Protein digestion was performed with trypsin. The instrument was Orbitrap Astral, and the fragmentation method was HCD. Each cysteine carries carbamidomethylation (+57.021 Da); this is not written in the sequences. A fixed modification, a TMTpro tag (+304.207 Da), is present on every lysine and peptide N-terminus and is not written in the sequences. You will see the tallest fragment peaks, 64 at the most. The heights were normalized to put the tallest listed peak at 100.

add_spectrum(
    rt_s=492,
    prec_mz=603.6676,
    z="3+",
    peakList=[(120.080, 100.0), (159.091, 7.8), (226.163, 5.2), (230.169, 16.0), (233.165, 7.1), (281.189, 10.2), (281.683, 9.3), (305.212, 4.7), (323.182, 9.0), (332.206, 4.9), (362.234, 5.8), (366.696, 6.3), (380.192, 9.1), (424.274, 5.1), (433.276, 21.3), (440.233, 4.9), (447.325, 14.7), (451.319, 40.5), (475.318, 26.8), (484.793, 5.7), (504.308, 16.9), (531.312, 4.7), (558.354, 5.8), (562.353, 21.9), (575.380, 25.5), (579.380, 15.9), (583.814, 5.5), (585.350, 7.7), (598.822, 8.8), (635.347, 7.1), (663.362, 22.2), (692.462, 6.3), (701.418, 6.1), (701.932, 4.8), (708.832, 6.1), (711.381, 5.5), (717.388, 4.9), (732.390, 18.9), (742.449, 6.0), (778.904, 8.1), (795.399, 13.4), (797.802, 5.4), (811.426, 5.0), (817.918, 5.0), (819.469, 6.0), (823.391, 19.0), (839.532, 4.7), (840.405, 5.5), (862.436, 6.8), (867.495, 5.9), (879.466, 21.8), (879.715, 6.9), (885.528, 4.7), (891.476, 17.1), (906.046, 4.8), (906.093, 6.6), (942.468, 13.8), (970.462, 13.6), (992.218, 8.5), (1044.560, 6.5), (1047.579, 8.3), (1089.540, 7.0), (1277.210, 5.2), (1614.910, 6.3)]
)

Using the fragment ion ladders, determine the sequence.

In neutral form, the 3+ precursor at m/z 603.6676 has a mass of 1807.981 Da.

The y series is read from the C-terminus and starts from water plus a proton (19.018):
y1 451.319: +432.301 = K(+304.21)
y2 579.380: +128.061 = Q
y3 692.462: +113.082 = L/I
y4 839.532: +147.070 = F
From the last y ion to the intact peptide (MH+): 969.46 = a gap that this step does not resolve

Beginning at a proton (1.007), read the b ions from the N-terminus:
b1 433.276: +432.269 = Q with the terminal +304.21
b3 663.362: +230.086 = a gap that may be E + T (this step gives no order)
b4 823.391: +160.029 = C(+57.02)
b5 970.462: +147.071 = F

From these steps alone: Q<gap 230.086>CFFLQK. Each L may be isoleucine.

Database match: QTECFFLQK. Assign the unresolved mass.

Gap 230.086 -> TE (230.090)
Its calculated mass is 1807.979 Da, and the precursor gives 1807.981.

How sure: very strong
Fragment assignments: 120.080: F immonium; 226.163: y1^2+; 281.683: y2-NH3^2+; 305.212: whole tag; 433.276: b1; 451.319: y1; 562.353: y2-NH3; 579.380: y2; 663.362: b3; 692.462: y3; 795.399: a4; 823.391: b4; 839.532: y4; 942.468: a5; 970.462: b5